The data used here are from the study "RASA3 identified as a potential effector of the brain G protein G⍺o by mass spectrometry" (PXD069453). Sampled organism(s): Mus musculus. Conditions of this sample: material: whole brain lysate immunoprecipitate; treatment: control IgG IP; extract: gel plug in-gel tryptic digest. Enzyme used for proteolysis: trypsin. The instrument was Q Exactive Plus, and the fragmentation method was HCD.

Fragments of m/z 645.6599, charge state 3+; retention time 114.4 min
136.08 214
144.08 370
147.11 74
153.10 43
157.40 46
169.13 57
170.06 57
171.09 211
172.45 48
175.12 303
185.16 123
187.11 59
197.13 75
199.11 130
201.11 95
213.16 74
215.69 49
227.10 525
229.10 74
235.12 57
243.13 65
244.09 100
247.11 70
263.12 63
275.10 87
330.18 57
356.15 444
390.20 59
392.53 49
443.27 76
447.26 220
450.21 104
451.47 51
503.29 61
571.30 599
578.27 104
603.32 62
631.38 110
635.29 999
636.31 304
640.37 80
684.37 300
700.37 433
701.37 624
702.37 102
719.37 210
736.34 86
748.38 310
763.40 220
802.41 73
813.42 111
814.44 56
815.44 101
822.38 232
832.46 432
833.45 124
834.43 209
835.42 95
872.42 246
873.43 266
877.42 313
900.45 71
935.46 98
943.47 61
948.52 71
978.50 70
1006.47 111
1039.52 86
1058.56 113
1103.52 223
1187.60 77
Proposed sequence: SNKLEFLPEEIGQM(+15.99)QR - very high, 99%
Mods: oxidation on M14
Molecular formula: C83H135N23O28S
Calculated mass: 1933.9568 Da
Intensity explained: 48%
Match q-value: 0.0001
Precursor neutral mass: 1933.958 Da
Fragment assignments:
* 175.12 = y1
* 450.21 = y3
* 578.27 = y4
* 635.29 = y5
* 748.38 = y6
* 877.42 = y7
* 1006.47 = y8
* 1103.52 = y9
* 330.18 = b3
* 443.27 = b4
* 719.37 = b6
* 832.46 = b7
* 1058.56 = b9
* 1187.60 = b10
* 571.30 = y5-CH4SO
* 813.42 = y7-CH4SO
* 1039.52 = y9-CH4SO
* 701.37 = b6-H2O
* 814.44 = b7-H2O
* 815.44 = b7-NH3
* 872.42 = b15-NH3++
* 356.15 = internal PEE
* 503.29 = internal LEFL